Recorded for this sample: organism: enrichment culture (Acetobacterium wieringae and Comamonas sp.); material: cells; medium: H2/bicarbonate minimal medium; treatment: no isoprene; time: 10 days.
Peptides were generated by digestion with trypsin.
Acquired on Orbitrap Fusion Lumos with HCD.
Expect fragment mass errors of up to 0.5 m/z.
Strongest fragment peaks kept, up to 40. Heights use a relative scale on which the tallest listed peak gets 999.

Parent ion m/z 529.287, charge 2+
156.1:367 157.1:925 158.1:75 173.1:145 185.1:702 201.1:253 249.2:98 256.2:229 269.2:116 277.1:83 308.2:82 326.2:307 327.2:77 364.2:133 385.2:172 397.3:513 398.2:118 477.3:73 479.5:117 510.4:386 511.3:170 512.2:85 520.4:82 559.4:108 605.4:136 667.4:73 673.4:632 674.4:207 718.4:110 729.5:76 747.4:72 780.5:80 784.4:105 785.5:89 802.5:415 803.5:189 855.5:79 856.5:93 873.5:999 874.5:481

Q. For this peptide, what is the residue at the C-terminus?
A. H, histidine.

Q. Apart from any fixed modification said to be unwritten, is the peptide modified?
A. No modifications to list.

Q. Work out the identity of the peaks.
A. 156.1 = y1 | 269.2 = y2 | 326.2 = y3 | 397.3 = y4 | 510.4 = y5 | 673.4 = y6 | 802.5 = y7 | 873.5 = y8 | 185.1 = b2 | 256.2 = b3 | 385.2 = b4 | 308.2 = y3-18 | 784.4 = y7-18 | 855.5 = y8-18 | 157.1 = a2 | 520.4 = prec-18(2+) | 398.2 = y4+i | 511.3 = y5+i | 674.4 = y6+i | 803.5 = y7+i | 874.5 = y8+i

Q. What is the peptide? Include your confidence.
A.
1. ALAEYIAGLH | 0.99

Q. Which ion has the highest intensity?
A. m/z 873.5: y8, the last 8 residues (AEYIAGLH), charge 1+.

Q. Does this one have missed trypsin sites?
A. No, none.

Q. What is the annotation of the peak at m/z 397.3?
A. mz=397.3; ion=y4; description=the last 4 residues (AGLH), charge 1+